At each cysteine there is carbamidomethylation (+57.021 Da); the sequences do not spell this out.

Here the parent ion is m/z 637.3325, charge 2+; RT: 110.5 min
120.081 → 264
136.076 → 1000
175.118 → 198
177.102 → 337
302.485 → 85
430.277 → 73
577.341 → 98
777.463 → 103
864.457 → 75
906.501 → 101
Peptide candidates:
- GFYESIFAALR (0.99)
Calculated mass: 1272.6503 Da | Mass error: +0.1 ppm | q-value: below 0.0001 | Neutral mass: 1272.650 Da | Order taken from the database: G1-Y3, S5-I6, A8-L10
Matched peaks:
175.118 → y1
430.277 → y4
577.341 → y5
777.463 → y7
906.501 → y8
177.102 → a2
120.081 → imm. F
136.076 → imm. Y

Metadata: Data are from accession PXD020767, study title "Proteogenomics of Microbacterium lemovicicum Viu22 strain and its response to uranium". Organism(s): Microbacterium sp. LEw-1055. Sample conditions: strain: Viu22. Proteins were digested with trypsin. Measurements were performed with Q Exactive HF as the instrument.